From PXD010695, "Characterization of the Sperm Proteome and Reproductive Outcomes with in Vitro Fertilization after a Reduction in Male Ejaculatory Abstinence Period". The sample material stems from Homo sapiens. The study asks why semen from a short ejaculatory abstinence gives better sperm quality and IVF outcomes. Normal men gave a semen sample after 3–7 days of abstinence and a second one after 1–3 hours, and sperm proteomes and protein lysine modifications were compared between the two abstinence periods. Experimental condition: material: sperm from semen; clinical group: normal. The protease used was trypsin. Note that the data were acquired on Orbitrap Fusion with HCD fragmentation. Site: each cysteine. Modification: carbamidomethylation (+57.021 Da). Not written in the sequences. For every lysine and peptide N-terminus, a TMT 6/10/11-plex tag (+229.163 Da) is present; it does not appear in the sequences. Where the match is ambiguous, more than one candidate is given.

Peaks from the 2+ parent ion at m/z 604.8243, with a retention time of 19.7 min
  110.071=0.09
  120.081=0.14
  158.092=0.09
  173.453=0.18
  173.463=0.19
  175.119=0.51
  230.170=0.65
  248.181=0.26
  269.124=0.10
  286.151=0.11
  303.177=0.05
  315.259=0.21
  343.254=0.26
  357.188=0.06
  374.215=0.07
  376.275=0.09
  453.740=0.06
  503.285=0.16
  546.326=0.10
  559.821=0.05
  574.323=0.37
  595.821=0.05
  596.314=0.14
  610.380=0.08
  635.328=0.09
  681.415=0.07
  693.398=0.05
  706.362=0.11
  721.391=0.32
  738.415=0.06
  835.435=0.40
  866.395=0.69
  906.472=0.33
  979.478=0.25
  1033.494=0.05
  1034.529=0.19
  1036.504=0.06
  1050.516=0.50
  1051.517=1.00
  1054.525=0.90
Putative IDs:
#1 ICAFNAQR - 99%
PTMs: only the fixed ones
Calculated mass: 1207.6335 Da
Error: +0.5 ppm
Intensity explained: 56%
Backbone bonds with an ion: 7 of 7
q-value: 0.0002
Protein: Deoxyribonuclease-1-like 1 (DNASE1L1, P49184)
Position in protein: 21-28
Organism: Homo sapiens
Identified fragments: {"y7+": 866.395, "whole tag": 230.170, "y1+": 175.119, "b5+": 835.435, "b3+": 574.323, "b6+": 906.472, "b4+": 721.391, "b1+": 343.254, "a1+": 315.259, "b7+": 1034.529, "b2+": 503.285, "immonium F": 120.081, "p-NH3++": 596.314, "y2-NH3+": 286.151, "y6+": 706.362, "a3+": 546.326, "y1-NH3+": 158.092, "y5+": 635.328, "y3+": 374.215, "y3-NH3+": 357.188, "y2+": 303.177, "a4+": 693.398, "p-H2O++": 595.821}